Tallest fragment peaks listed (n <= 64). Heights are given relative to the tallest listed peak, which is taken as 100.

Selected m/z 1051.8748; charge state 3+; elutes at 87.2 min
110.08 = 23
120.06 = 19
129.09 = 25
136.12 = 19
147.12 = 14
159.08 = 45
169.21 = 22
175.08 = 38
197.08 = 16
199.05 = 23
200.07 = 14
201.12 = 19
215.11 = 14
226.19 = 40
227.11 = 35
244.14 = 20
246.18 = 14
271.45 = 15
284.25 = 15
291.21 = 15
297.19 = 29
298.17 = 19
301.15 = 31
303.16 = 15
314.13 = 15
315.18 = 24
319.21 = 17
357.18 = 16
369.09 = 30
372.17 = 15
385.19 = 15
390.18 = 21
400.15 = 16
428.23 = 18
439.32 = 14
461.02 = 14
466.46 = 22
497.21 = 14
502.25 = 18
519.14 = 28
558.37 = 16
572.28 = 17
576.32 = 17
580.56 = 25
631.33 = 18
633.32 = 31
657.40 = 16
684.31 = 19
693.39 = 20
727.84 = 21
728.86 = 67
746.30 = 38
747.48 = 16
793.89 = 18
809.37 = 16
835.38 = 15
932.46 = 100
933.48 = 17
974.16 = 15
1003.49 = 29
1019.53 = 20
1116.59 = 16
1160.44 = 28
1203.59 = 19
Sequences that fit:
1. M[Oxidation]TLLRPESDTPQAMLSYSLAPSALFNKR (firm, 98%)
Mods: oxidation on M1; Molecular formula: C138H225N37O43S2; Mass error: +0.9 ppm; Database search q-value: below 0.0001; Protein: Uncharacterized protein (SPN3US_0099, G5DEJ2); Residues: 171-198; Protein's organism: Salmonella phage; Stretches of unproven order: M1-R5, P6-P11, M14-Y17, S22-N26
Labelled peaks: 120.06 immonium F; 136.12 immonium Y; 175.08 y1; 303.16 y2; 400.15 y3-NH3; 502.25 y9^2+; 631.33 b5; 633.32 y17^3+; 693.39 b12^2+; 728.86 b13^2+; 835.38 y7; 932.46 y8; 933.48 y8 isotope; 1003.49 y9; 1019.53 b18^2+; 1116.59 y10; 1160.44 b10 or b21^2+; 1203.59 y11

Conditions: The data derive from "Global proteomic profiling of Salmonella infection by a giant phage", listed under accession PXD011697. The biological material was derived from Salmonella phage SPN3US. Protein cleavage by trypsin. Spectrometer: Orbitrap Fusion Lumos. MS2 resolution: low (0.5 m/z tolerance).